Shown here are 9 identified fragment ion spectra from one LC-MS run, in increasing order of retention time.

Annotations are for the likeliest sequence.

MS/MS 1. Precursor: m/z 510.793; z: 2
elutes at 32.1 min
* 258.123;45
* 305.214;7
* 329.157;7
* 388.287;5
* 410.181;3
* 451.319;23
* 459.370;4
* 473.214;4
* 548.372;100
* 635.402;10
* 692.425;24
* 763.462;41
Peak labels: 451.32: y1, 548.37: y2, 635.40: y3, 692.43: y4, 763.46: y5, 258.12: b2, 329.16: b3, 473.21: b5, 305.21: cleaved tag
Suggested sequence: AWAGSPK[TMTpro], confident
Taxon: Homo sapiens

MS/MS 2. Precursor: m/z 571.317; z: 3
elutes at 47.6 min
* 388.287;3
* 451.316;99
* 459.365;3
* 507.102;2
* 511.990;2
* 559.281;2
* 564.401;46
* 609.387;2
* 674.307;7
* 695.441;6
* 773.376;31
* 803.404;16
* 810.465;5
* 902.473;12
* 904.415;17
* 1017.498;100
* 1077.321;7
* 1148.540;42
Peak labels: 451.32: y1, 564.40: y2, 695.44: y3, 810.47: y4, 803.40: b7, 902.47: b8, 1017.50: b9, 1148.54: b10
Suggested sequence: IMVSRSEVDMLK[TMTpro], fairly confident

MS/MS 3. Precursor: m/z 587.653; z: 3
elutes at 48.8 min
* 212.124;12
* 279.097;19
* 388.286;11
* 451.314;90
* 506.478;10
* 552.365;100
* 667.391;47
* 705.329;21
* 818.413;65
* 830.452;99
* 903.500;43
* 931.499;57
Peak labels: 451.31: y1, 552.37: y2, 667.39: y3, 830.45: y4, 705.33: b6, 818.41: b7, 931.50: b8, 903.50: a8, 279.10: internal YD
Suggested sequence: TGENFRLIYDTK[TMTpro], confident
Taxon: Homo sapiens

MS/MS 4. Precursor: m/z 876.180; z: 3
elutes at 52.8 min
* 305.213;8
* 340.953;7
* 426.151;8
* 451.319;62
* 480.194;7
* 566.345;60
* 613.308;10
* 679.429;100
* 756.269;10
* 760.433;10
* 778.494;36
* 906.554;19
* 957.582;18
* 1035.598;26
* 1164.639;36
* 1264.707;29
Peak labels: 451.32: y1, 566.35: y2, 679.43: y3, 778.49: y4, 906.55: y5, 1035.60: y6, 1164.64: y7, 305.21: cleaved tag
Suggested sequence: [TMTpro]-K[TMTpro]EPTQAVVEEQVLDK[TMTpro] with an M+1 precursor, confident
Taxon: Homo sapiens

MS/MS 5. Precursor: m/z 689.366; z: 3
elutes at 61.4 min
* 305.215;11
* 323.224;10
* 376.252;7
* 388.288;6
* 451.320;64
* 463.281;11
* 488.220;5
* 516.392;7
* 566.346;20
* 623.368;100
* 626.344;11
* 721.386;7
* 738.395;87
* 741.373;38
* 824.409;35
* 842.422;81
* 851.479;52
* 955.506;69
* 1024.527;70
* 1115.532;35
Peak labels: 451.32: y1, 566.35: y2, 623.37: y3, 738.40: y4, 851.48: y5, 376.25: b1, 463.28: b2, 626.34: b3, 741.37: b4, 842.42: b5, 955.51: b6, 1115.53: b7, 824.41: b5-18, 488.22: internal C[Carbamidomethyl]VLD, 305.22: cleaved tag
Suggested sequence: [TMTpro]-ASYDTLC[Carbamidomethyl]VLDGDK[TMTpro] with an M+1 precursor, confident
Taxon: Homo sapiens

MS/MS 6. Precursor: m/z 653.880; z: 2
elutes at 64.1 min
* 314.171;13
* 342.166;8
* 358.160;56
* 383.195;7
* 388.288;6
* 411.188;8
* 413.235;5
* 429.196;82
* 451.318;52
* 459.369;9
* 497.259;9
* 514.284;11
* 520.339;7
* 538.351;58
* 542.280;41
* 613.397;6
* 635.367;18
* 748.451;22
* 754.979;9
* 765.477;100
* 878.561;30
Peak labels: 451.32: y1, 538.35: y2, 765.48: y4, 878.56: y5, 358.16: b3, 429.20: b4, 542.28: b5, 520.34: y2-18, 635.37: y3-17, 748.45: y4-17, 411.19: b4-18, 514.28: a5, 314.17: internal LEA
Suggested sequence: DLEALLNSK[TMTpro], confident
Taxon: Homo sapiens

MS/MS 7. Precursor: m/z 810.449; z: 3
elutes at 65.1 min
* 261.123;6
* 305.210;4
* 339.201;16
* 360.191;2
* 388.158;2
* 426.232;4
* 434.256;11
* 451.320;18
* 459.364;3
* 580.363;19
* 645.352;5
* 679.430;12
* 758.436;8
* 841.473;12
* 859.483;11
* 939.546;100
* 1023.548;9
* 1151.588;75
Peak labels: 451.32: y1, 580.36: y2, 679.43: y3, 939.55: y5, 434.26: b1, 645.35: b3, 758.44: b4, 859.48: b5, 1151.59: b7, 841.47: b5-18, 261.12: internal PY, 339.20: internal PQL, 360.19: internal PYV, 426.23: internal PNLT
Suggested sequence: [TMTpro]-EPNLTYEPQLPYVEK[TMTpro] with an M+1 precursor, confident
Taxon: Homo sapiens

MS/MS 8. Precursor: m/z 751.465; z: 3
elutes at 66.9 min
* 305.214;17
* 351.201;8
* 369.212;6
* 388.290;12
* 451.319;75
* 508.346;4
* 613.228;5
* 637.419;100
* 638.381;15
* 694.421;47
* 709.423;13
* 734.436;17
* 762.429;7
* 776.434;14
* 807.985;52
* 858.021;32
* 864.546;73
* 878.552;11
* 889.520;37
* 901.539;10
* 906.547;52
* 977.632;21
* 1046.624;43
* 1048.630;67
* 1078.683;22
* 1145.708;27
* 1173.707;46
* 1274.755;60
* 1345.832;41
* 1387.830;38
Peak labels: 451.32: y1, 637.42: y3, 864.55: y5, 977.63: y6, 1078.68: y7, 1345.83: y10, 906.55: b5, 1173.71: b8, 1274.76: b9, 1387.83: b10, 694.42: b10^2, 807.99: b12^2, 734.44: y4-17, 776.43: b4-17, 889.52: b5-17, 878.55: a5, 1145.71: a8, 369.21: internal PGIT, 305.21: cleaved tag
Suggested sequence: [TMTpro]-AFRNIPGITLLNVSK[TMTpro] with an M+1 precursor, fairly confident
Taxon: Homo sapiens

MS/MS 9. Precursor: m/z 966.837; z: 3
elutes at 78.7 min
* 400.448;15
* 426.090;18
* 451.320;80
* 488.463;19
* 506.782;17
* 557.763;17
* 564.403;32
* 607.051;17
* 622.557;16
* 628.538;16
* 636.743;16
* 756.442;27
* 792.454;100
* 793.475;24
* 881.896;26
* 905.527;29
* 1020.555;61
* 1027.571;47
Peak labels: 451.32: y1, 564.40: y2, 793.48: y4, 1027.57: y6, 905.53: b6, 1020.56: b7
Suggested sequence: [TMTpro]-SEGTLIDLSEGFSETSFNDIK[TMTpro] with an M+1 precursor, fairly confident
Taxon: Homo sapiens

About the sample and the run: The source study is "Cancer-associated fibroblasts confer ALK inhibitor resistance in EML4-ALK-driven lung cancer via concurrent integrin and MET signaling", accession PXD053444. The sample was prepared from Homo sapiens. Recorded for this sample: run type: fraction series; extract: whole proteome (no phospho-enrichment); tmt channels: vehicle (DMSO) or ALK inhibitor (AL1), monoculture or coculture with fibroblasts, 4 replicates each; fraction: 12. Digestion was done with trypsin. Acquisition instrument: Q Exactive.